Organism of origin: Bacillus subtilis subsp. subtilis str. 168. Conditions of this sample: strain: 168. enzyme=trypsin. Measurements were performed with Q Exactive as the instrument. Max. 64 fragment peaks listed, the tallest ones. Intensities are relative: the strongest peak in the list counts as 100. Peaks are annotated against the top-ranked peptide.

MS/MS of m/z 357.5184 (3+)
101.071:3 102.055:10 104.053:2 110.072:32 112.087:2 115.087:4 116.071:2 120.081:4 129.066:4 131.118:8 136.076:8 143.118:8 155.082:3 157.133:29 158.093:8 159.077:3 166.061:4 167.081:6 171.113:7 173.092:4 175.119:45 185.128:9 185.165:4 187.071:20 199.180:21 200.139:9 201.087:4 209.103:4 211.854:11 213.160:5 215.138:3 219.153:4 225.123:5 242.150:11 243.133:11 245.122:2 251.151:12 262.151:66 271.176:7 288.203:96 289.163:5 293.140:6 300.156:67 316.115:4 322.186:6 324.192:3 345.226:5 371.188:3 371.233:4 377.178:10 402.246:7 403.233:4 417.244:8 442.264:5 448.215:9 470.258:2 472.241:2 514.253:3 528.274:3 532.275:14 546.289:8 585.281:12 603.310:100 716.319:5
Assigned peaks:
ion	m/z
y1 +R	175.119
y2 +S	262.151
y3 +N(+0.98)	377.178
y4 +A	448.215
y5 +H	585.281
y5++	293.140
y6 +M	716.319
y1-NH3	158.093
y2-NH3	245.122
a2	199.180
Q immonium	101.071
M immonium	104.053
H immonium	110.072
R-NH3 immonium	112.087
Suggested sequence: ILQMHAN(+0.98)SR
Probability: 98%
Alternatives: none close
Formula: C44H75N15O14S
Backbone bonds with an ion: 6 of 8
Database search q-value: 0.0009
Source protein: Elongation factor G (fusA, P80868)
Protein positions: 354-362
Observed mass: 1069.533 Da
Order taken from the database: I1-Q3